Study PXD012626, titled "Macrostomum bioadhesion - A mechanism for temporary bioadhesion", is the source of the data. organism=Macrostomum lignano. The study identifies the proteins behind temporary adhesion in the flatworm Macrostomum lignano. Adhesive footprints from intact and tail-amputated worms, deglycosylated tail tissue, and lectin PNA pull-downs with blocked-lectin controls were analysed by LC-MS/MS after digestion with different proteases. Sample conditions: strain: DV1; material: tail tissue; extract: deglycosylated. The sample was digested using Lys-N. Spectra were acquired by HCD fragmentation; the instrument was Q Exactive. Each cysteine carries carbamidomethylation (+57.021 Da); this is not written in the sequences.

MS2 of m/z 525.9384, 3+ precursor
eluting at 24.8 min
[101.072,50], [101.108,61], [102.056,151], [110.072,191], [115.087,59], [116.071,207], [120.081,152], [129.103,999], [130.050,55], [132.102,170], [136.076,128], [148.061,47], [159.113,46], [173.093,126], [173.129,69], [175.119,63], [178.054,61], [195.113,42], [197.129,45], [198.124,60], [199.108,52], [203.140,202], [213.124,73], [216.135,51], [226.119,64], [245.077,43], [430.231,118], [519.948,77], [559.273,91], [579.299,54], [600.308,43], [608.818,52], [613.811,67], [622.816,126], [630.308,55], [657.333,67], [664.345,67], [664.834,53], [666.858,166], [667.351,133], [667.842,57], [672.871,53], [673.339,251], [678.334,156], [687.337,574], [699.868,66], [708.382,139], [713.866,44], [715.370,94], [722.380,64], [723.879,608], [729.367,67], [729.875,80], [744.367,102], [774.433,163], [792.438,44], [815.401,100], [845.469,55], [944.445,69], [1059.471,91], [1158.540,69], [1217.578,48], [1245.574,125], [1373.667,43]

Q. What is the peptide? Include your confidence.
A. {"KSVDEASGIRNSEIA": "very high"}

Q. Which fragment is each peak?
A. 101.108 is a1; 102.056 is E immonium; 198.124 is b2-H2O; 199.108 is b2-NH3; 203.140 is y2; 216.135 is b2; 430.231 is b4; 559.273 is b5; 579.299 is b11 2+; 613.811 is b12-H2O 2+; 622.816 is b12 2+; 630.308 is b6; 678.334 is b13-H2O 2+; 687.337 is b13 2+; 1373.667 is b13

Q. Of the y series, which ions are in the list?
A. y2.

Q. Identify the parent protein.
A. NifU_N domain-containing protein (A0A1I8F5C3), residues 117 to 131; it is shared, with other genes numbering 1.

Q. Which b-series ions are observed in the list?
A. b2, b4, b5, b6, b11, b12 and b13.

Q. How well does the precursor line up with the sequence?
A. With a calculated m/z of 525.9373, the error comes to +2.1 ppm.